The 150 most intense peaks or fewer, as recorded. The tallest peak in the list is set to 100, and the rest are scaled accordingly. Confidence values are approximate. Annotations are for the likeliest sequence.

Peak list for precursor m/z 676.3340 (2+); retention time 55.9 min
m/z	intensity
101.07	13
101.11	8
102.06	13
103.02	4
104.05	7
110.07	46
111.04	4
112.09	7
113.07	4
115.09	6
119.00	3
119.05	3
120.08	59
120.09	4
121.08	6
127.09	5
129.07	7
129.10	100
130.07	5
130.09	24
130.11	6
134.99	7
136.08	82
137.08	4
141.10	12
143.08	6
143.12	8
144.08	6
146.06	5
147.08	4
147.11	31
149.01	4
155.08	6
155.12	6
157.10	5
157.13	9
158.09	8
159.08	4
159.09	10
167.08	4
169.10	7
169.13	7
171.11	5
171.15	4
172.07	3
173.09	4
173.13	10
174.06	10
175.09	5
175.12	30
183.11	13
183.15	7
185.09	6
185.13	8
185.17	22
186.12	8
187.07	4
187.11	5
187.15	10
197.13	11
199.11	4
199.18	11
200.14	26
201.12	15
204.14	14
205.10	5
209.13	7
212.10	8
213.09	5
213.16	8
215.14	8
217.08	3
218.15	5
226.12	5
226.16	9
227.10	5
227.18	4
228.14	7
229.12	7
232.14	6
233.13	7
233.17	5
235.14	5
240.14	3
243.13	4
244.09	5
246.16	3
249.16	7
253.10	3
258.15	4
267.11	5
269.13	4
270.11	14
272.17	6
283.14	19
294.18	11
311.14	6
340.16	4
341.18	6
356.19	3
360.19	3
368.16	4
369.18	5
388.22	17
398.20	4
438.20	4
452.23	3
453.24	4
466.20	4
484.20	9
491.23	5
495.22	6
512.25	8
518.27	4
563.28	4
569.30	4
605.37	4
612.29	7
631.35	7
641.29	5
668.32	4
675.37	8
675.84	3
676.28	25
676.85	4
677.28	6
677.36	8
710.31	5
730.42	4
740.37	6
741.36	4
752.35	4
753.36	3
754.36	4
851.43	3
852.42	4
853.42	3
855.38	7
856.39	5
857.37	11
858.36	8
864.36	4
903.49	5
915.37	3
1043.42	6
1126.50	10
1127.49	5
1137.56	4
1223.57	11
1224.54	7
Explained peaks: a1 101.11; immonium E 102.06; immonium F 120.08; immonium F isotope 121.08; y1-H2O 129.10; y1-NH3 130.09; y1-H2O isotope 130.11; y1 147.11; immonium W 159.09; b2-NH3 209.13; b2 226.16; b5-H2O^2+ 240.14; int. PGD 270.11; y2 294.18; int. PGDV 369.18; b4 398.20; int. PGDVD 484.20; y3-NH3 495.22; y3 512.25; y10^2+ 612.29; y5 740.37; y5 isotope 741.36; y9 1126.50; y10 1223.57
Proposed sequence: KPGDVDVEW[+31.9898]FK
Chance of being right: 0.90
Formula: C62H90N14O20
Precursor error: +5.8 ppm
Share of listed intensity explained: 28%
Bonds covered: 7 of 10
Neutral mass: 1350.653 Da
Stretches of unproven order: G3-D4, V5-D6, V7-E8

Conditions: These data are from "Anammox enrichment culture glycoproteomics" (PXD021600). The study covers Candidatus Kuenenia stuttgartensis and Candidatus Brocadia sapporoensis. For digestion, trypsin was used. The mass spectrometer used was Q Exactive, with HCD as the fragmentation method.